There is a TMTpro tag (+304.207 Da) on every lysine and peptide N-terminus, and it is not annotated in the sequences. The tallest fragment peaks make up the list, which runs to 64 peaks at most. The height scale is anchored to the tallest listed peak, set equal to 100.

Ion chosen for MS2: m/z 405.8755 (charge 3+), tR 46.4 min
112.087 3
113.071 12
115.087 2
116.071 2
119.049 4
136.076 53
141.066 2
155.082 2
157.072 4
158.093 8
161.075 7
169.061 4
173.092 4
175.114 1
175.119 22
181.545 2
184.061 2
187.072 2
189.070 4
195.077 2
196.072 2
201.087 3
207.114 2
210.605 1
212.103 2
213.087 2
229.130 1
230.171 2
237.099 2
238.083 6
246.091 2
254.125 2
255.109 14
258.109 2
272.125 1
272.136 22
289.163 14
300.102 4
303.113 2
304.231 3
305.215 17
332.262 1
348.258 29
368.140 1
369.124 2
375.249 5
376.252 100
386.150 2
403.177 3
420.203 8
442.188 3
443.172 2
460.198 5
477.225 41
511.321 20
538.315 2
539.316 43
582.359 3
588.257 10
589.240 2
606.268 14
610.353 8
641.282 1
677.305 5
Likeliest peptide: AYAEGMNR, probability 99%
Mods: only the fixed ones
Calculated mass: 1214.6038 Da
Error: +0.7 ppm
Matched intensity: 82%
Bond coverage: 7 of 7
Protein: Citrate synthase, mitochondrial (Cs, Q9CZU6)
Protein positions: 184-191
Species: Mus musculus
Precursor neutral mass: 1214.605 Da
Peak annotations:
112.087 3 Imm-R-NH3
113.071 12 ?
115.087 2 ?
116.071 2 ?
119.049 4 ?
136.076 53 Imm-Y
141.066 2 ?
155.082 2 ?
157.072 4 ?
158.093 8 y1-NH3
161.075 7 int. GM-CO
169.061 4 int. EG-H2O
173.092 4 int. AE-CO
175.114 1 ?
175.119 22 y1
181.545 2 ?
184.061 2 ?
187.072 2 int. EG
189.070 4 int. GM
195.077 2 ?
196.072 2 ?
201.087 3 int. AE
207.114 2 ?
210.605 1 y3²⁺
212.103 2 ?
213.087 2 ?
229.130 1 ?
230.171 2 ?
237.099 2 ?
238.083 6 ?
246.091 2 int. MN
254.125 2 ?
255.109 14 ?
258.109 2 int. AEG
272.125 1 ?
272.136 22 y2-NH3
289.163 14 y2
300.102 4 ?
303.113 2 int. GMN
304.231 3 ?
305.215 17 whole tag
332.262 1 ?
348.258 29 a1
368.140 1 ?
369.124 2 ?
375.249 5 ?
376.252 100 b1
386.150 2 ?
403.177 3 y3-NH3
420.203 8 y3
442.188 3 ?
443.172 2 ?
460.198 5 y4-NH3
477.225 41 y4
511.321 20 a2
538.315 2 ?
539.316 43 b2
582.359 3 a3
588.257 10 y5-H2O
589.240 2 y5-NH3
606.268 14 y5
610.353 8 b3
641.282 1 ?
677.305 5 y6

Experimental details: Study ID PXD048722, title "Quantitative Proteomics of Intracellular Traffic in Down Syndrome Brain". Taxonomy: Mus musculus. The enzyme used for digestion was trypsin. Mass spectrometer: Orbitrap Fusion.